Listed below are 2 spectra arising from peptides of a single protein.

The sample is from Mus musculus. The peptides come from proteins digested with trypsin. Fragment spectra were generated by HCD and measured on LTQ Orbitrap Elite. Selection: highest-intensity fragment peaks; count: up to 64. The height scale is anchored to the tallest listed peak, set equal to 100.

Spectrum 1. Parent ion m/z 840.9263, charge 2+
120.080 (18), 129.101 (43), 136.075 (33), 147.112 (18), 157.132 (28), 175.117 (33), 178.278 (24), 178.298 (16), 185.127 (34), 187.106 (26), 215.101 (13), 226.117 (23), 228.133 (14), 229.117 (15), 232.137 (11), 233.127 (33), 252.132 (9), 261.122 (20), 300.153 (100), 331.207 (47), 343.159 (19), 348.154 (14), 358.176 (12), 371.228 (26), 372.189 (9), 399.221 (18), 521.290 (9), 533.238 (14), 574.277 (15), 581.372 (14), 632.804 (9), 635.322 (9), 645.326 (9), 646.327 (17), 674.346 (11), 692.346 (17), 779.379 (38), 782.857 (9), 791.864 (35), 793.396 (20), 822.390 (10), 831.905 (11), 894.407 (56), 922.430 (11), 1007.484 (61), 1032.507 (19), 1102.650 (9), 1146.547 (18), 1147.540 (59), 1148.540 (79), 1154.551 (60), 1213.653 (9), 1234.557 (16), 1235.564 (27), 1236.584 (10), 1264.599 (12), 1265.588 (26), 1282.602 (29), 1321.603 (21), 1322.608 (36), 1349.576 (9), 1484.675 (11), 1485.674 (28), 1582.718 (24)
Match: ALDVQFLDSGNSTSVK
Match confidence: 99%
Ion assignments: 147.112 (y1); 521.290 (y5); 635.322 (y6); 692.346 (y7); 779.379 (y8); 894.407 (y9); 1007.484 (y10); 1154.551 (y11); 1282.602 (y12); 185.127 (b2); 300.153 (b3); 399.221 (b4); 674.346 (b6); 129.101 (y1-H2O); 1264.599 (y12-H2O); 1265.588 (y12-NH3); 632.804 (y12-H2O++); 157.132 (a2); 371.228 (a4); 831.905 (precursor-H2O++); 343.159 (internal DVQ); 120.080 (imm(F))

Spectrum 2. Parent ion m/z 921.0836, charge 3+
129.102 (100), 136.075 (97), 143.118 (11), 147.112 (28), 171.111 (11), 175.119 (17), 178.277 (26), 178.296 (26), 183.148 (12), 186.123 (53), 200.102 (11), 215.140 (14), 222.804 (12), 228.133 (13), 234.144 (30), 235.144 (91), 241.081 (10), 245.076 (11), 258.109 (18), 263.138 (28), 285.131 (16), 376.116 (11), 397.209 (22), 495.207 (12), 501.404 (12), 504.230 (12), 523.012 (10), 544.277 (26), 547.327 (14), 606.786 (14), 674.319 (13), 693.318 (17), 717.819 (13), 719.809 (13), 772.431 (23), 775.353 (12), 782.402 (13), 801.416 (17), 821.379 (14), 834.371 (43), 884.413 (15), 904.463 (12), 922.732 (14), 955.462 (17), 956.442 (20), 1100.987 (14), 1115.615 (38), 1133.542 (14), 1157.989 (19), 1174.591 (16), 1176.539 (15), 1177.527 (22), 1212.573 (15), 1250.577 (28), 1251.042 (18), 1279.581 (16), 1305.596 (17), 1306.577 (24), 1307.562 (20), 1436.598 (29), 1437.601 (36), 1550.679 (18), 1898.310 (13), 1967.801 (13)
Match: YVGKDYSAAQELMEDEMKEFYSK
Match confidence: 98%
Ion assignments: 147.112 (y1); 234.144 (y2); 397.209 (y3); 544.277 (y4); 801.416 (y6); 1176.539 (y9); 1436.598 (y11); 775.353 (y12++); 263.138 (b2); 884.413 (b8); 955.462 (b9); 1212.573 (b11); 606.786 (b11++); 129.102 (y1-H2O); 1100.987 (b19-NH3++); 235.144 (a2); 376.116 (internal MED); 136.075 (imm(Y)); 1437.601 (y11 iso1)

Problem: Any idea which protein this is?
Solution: Tudor domain-containing protein 7 (Tdrd7, Q8K1H1).

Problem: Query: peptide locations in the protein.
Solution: YVGKDYSAAQELMEDEMKEFYSK (470-492), ALDVQFLDSGNSTSVK (719-734).

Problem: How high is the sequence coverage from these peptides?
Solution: 4%, that is 39 of 1086 residues.